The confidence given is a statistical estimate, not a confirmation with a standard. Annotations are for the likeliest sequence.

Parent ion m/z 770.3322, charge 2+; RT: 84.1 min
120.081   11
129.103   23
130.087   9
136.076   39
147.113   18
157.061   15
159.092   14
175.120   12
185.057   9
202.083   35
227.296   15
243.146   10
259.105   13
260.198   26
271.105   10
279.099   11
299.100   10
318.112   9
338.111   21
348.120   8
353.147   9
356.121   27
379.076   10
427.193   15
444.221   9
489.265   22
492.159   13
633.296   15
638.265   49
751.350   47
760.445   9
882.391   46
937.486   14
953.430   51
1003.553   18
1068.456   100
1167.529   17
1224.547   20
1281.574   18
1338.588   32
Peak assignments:
y1-H2O: 129.10
y1-NH3: 130.09
y1: 147.11
b2-NH3: 185.06
b2: 202.08
b3: 259.11
y2: 260.20
b4-NH3: 299.10
int(DAM): 318.11
b5-NH3: 356.12
int(C(+45.99)GGD): 379.08
y5: 489.27
y6: 638.27
y7: 751.35
y8: 882.39
y9: 953.43
y10: 1068.46
y11: 1167.53
y12: 1224.55
y13: 1281.57
y14: 1338.59
Best hit: SNGGGVDAMLC(+45.99)GGDIK
Conf.: high
Next best: none found
Modifications: methylthio (MMTS) blocking on C11 | Formula: C60H102N18O23S3 | Calculated monoisotopic mass: 1538.6527 Da | Explained intensity: 69% | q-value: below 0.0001 | Residues the ladder does not order: S1-N2, G12-D14

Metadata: Sample: Arabidopsis thaliana. The sample: strain: Col-0; material: seedlings, 7-day-old; extract: streptavidin pull-down of biotinylated proteins, on-bead trypsin digest. Digested with trypsin. Which instrument and fragmentation? Orbitrap Exploris 480 and HCD.